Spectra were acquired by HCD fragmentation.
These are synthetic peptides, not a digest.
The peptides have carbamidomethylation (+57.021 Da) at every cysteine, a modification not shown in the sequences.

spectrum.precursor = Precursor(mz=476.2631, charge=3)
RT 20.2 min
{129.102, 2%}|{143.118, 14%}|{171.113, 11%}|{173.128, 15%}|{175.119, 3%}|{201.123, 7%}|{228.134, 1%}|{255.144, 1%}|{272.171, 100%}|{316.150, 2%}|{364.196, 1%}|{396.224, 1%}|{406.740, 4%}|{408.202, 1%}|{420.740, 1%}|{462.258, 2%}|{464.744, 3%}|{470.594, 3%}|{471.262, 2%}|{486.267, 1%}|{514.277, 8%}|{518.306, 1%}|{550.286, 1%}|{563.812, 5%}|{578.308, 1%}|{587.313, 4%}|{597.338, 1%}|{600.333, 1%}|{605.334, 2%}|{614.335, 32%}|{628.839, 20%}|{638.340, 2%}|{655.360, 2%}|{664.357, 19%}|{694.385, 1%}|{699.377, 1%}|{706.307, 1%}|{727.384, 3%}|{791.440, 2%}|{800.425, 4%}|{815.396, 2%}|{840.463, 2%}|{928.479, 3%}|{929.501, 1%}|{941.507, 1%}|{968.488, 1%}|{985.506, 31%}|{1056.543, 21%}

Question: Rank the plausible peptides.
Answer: VAGQTRNITVDPR, probability 0.99

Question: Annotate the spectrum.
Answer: y2 = 272.171 | y11^2 = 628.839 | y12^2 = 664.357 | internal TV-28 = 173.128 | a2 = 143.118 | b2 = 171.113 | internal TV = 201.123 | y5 = 587.313 | y1 = 175.119 | b7 = 727.384 | b8 = 840.463 | b9^2 = 471.262 | internal TVD = 316.150 | b9-18^2 = 462.258 | y2-17 = 255.144 | b11^2 = 578.308 | y4 = 486.267 | b7^2 = 364.196 | b9 = 941.507 | b3 = 228.134 | y10^2 = 600.333 | b8^2 = 420.740
Likely interfering peptide: ARGPQQPPPPDLR (3+, m/z 476.93): y5 = 597.338 | b6 = 638.340 | y6 = 694.385 | y7 = 791.440 | b9 = 929.501